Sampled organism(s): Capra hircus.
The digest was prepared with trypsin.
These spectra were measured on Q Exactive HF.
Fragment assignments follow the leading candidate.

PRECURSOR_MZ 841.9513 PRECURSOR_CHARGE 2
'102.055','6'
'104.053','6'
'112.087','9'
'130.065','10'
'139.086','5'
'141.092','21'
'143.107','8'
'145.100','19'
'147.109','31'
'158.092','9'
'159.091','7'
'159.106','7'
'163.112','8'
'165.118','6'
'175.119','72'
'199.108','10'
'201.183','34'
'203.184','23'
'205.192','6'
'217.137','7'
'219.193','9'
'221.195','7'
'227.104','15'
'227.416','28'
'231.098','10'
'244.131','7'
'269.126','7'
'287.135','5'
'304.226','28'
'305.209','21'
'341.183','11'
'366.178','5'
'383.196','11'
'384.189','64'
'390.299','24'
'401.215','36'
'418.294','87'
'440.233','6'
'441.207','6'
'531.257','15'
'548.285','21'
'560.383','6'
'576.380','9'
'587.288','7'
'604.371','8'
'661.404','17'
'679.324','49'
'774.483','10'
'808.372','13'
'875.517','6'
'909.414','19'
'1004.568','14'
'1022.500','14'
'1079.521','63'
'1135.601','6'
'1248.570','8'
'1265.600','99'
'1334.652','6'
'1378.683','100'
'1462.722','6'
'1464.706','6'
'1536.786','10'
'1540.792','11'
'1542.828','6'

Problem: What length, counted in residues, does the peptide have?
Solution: Peptide length = 11 residues.

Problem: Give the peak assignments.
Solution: 1265.60 [y10]; 418.29 [b1]; 175.12 [y1]; 384.19 [y3-NH3]; 1079.52 [y9]; 679.32 [y5]; 401.22 [y3]; 390.30 [a1]; 548.29 [y4]; 909.41 [y7]; 661.40 [b3]; 227.10 [int(PE)]; 531.26 [y4-NH3]; 1022.50 [y8]; 1004.57 [b6]; 808.37 [y6]; 231.10 [int(TE)]; 774.48 [b4]; 199.11 [int(PE-CO)]; 158.09 [y1-NH3]; 112.09 [imm. R-NH3]; 576.38 [a2]; 1248.57 [y10-NH3]; 604.37 [b2]; 159.09 [imm. W]; 102.06 [imm. E]; 104.05 [imm. M]; 287.14 [y2-NH3]

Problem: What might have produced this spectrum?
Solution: [iTRAQ8plex]-LWGLTEMFPER (confidence 0.90)

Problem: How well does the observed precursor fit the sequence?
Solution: Against the calculated m/z of 841.9475, the error is +4.5 ppm.